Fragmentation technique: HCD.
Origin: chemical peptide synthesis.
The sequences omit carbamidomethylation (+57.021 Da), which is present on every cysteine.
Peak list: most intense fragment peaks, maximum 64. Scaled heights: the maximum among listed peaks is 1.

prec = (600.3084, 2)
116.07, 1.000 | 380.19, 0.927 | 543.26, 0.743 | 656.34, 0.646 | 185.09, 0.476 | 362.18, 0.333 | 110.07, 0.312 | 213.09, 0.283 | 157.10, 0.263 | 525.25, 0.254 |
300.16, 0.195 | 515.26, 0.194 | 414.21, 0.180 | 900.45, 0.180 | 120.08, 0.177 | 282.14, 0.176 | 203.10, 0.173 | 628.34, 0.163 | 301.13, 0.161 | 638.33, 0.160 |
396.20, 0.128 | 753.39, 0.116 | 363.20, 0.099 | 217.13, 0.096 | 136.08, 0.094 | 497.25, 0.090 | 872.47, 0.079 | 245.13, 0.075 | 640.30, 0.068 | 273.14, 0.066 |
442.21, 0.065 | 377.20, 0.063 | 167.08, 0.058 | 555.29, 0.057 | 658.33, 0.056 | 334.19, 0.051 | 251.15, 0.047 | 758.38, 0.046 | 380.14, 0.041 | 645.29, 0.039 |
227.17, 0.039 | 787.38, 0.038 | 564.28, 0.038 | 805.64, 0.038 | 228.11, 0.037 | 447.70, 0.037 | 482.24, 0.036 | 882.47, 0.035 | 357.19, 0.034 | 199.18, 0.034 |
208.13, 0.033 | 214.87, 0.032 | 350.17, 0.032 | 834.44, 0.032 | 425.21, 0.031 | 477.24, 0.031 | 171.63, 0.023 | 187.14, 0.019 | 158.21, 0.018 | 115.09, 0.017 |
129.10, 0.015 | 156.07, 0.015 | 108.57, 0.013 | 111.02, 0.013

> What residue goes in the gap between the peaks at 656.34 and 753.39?
Observed 97.05, residue mass 97.05, matched to proline (P).

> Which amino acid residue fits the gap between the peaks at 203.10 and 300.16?
The peaks are 97.06 apart, matching proline (P) with residue mass 97.05.

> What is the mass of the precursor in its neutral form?
Mass (neutral) 1198.602 Da, computed as (m/z − 1.00728) × 2.

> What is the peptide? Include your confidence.
ELHYLPFPSP (99%)

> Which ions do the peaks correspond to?
110.07 = imm H; 116.07 = y1; 120.08 = imm F; 136.08 = imm Y; 185.09 = y2-18; 203.10 = y2; 217.13 = internal PF-28; 245.13 = internal PF; 251.15 = internal LH; 273.14 = internal HY-28; 282.14 = y3-18; 300.16 = y3; 301.13 = internal HY; 362.18 = b3-18; 377.20 = b6(2+); 380.19 = b3; 414.21 = internal LHY; 515.26 = a4; 525.25 = b4-18; 543.26 = b4; 628.34 = a5; 638.33 = b5-18; 656.34 = b5; 753.39 = b6; 872.47 = a7; 900.45 = b7